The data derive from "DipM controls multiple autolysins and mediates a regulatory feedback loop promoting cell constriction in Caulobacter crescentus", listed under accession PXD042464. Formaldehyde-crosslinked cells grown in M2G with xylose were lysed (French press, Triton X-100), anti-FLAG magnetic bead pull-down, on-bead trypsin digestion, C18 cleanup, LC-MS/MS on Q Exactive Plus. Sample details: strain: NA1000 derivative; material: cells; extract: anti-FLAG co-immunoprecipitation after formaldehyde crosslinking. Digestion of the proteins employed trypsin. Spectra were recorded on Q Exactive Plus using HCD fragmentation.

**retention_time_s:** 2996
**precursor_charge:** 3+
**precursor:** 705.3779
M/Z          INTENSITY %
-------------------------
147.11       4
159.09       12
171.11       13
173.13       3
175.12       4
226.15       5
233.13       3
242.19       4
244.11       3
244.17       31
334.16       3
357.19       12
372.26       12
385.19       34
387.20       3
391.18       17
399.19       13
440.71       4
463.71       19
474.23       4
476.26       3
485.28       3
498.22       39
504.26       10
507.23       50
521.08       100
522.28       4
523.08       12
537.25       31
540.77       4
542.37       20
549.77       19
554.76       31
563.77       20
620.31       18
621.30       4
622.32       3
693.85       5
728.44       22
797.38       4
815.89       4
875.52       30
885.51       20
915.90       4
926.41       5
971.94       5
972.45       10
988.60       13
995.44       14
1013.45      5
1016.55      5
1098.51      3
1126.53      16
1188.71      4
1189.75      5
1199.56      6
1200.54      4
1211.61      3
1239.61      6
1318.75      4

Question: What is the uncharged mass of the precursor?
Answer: That works out to 2113.112 Da: (m/z − 1.00728) × 3.

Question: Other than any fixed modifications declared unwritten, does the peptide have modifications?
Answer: None.

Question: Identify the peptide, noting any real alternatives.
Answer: DGARHPYESLIFWGLKPK
Estimated probability: 0.99
Next best: none

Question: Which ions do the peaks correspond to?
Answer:
507.23 → b9++
498.22 → b9-H2O++
537.25 → b5
244.17 → y2
554.76 → b10-H2O++
875.52 → y7
728.44 → y6
542.37 → y5
563.77 → b10++
463.71 → b8++
620.31 → b11++
391.18 → internal FWG
1126.53 → b10
995.44 → b9-H2O
399.19 → b7++
171.11 → internal GL
988.60 → y8
159.09 → Imm-W
372.26 → y3
357.19 → internal WGL
504.26 → internal IFWG
1239.61 → b11
1013.45 → b9
693.85 → b12++
926.41 → b8
226.15 → y2-H2O
242.19 → internal LK
1188.71 → y10
147.11 → y1
797.38 → b7
1211.61 → a11
334.16 → internal FW
244.11 → internal WG